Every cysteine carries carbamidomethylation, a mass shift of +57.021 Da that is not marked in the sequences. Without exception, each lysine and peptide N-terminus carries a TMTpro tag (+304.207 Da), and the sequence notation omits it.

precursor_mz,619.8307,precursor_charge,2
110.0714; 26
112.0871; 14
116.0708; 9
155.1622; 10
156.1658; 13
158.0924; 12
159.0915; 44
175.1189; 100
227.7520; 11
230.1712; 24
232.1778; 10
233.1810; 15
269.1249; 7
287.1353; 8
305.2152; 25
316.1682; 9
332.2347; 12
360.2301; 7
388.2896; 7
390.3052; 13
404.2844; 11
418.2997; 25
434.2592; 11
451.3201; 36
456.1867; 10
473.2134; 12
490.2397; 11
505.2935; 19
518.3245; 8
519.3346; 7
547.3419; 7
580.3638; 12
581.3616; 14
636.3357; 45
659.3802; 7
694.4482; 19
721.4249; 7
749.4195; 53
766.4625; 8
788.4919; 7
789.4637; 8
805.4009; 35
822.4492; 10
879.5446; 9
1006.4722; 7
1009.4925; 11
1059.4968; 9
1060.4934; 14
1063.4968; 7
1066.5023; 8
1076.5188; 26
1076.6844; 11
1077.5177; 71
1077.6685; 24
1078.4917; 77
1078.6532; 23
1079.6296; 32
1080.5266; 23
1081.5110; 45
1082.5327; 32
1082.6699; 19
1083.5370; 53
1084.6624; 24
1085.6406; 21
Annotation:
y1 175.1189
y3 490.2397
y6 805.4009
b1 434.2592
b2 505.2935
b3 636.3357
b4 749.4195
y1-NH3 158.0924
y2-NH3 287.1353
y3-NH3 473.2134
a4 721.4249
internal-AML 316.1682
Imm-R-NH3 112.0871
Imm-W 159.0915
intact tag 305.2152
Candidate: EAMLWER
Est. probability: 0.90
Mods: only the fixed ones; Precursor mass error: +1.5 ppm; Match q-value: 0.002; Order not shown by the fragments: W5-E6

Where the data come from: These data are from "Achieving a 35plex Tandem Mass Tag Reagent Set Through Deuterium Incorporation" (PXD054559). The sample comes from Homo sapiens. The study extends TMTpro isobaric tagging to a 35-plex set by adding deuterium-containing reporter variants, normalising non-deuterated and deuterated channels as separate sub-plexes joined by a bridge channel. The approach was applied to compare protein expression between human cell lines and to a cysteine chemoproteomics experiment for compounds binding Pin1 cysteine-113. Conditions of this sample: material: cells. The proteins had been digested by trypsin. The experiment used HCD for fragmentation.